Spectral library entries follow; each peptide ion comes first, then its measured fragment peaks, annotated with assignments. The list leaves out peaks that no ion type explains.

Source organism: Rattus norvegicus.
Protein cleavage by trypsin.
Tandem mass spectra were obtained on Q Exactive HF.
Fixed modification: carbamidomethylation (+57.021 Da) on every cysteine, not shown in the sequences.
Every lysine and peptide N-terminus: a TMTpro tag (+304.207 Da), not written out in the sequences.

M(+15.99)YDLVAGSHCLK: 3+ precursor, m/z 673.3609
110.071 999 immonium H
305.215 238 intact tag
451.320 911 y1
564.404 614 y2
666.342 395 b3-CH4SO
724.435 854 y3
730.340 437 b3
779.426 362 b4-CH4SO
843.424 433 b4
861.495 482 y4
878.496 260 b5-CH4SO
942.493 248 b5
948.527 160 y5
949.532 172 b6-CH4SO
1005.548 503 y6
1076.585 631 y7
1093.586 180 b8-CH4SO
1157.582 132 b8
1175.653 144 y8
1288.740 140 y9
2018.063 284 p
Match probability: 99%

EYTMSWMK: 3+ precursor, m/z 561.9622
159.092 415 immonium W
246.124 84 internal-SW-CO
274.119 72 internal-SW
305.214 97 intact tag
451.320 999 y1
569.325 130 a2
579.310 125 b2-H2O
582.360 550 y2
597.320 387 b2
670.373 87 a3
680.357 225 b3-H2O
698.368 300 b3
768.440 165 y3
829.408 76 b4
855.471 197 y4
898.430 96 b5-H2O
916.440 78 b5
Match probability: 99%

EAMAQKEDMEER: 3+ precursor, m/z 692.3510
175.119 150 y1
304.162 160 y2
305.214 34 intact tag
434.257 69 b1
505.294 58 b2
564.245 258 y4
636.335 70 b3
679.272 69 y5
707.371 44 b4
808.315 38 y6
835.429 33 b5
1267.733 38 b6
1350.661 38 y8-H2O
1368.678 34 y8
1439.713 66 y9
1511.802 155 b8
1570.754 50 y10
1641.789 103 y11
1771.885 79 b10
2075.040 999 p
Match probability: 99%